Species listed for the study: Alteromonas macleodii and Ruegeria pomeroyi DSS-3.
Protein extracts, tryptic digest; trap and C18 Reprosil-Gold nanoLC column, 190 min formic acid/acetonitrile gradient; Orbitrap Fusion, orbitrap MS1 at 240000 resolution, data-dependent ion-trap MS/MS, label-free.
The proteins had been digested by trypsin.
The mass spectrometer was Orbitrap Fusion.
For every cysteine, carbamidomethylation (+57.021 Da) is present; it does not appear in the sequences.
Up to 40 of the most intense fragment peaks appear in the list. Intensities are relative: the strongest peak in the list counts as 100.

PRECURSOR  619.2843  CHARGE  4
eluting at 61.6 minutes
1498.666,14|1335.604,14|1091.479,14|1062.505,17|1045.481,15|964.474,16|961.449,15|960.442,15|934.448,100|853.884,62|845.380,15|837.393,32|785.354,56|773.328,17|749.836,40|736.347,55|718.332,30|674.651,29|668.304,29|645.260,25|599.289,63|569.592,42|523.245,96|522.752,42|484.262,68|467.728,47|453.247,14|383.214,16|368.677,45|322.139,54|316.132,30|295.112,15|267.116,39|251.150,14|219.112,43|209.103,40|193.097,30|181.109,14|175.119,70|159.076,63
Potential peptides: {"TGYMTTIHAYTGDQPTHDTAHR": "high, 99%"}
Intensity explained: 85%
Backbone bonds with an ion: 15 of 21
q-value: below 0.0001
Protein: Glyceraldehyde-3-phosphate dehydrogenase (gap-1, Q5LVK0)
Location: 171-192
Organism: Ruegeria pomeroyi
Measured neutral mass: 2473.108 Da
Ions assigned:
1498.666,14 [y13]|1335.604,14 [y12]|1091.479,14 [n/a]|1062.505,17 [y9]|1045.481,15 [y9-17]|964.474,16 [n/a]|961.449,15 [n/a]|960.442,15 [n/a]|934.448,100 [y8]|853.884,62 [y15^2]|845.380,15 [n/a]|837.393,32 [y7]|785.354,56 [y14^2]|773.328,17 [n/a]|749.836,40 [y13^2]|736.347,55 [y6]|718.332,30 [y19^3]|674.651,29 [y18^3]|668.304,29 [y12^2]|645.260,25 [n/a]|599.289,63 [y5]|569.592,42 [y15^3]|523.245,96 [y9-17^2]|522.752,42 [y9-18^2]|484.262,68 [y4]|467.728,47 [y8^2]|453.247,14 [TTIH internal]|383.214,16 [y3]|368.677,45 [y6^2]|322.139,54 [b3]|316.132,30 [n/a]|295.112,15 [YM internal]|267.116,39 [YM-28 internal]|251.150,14 [IH internal]|219.112,43 [n/a]|209.103,40 [HA internal]|193.097,30 [n/a]|181.109,14 [HA-28 internal]|175.119,70 [y1]|159.076,63 [b2]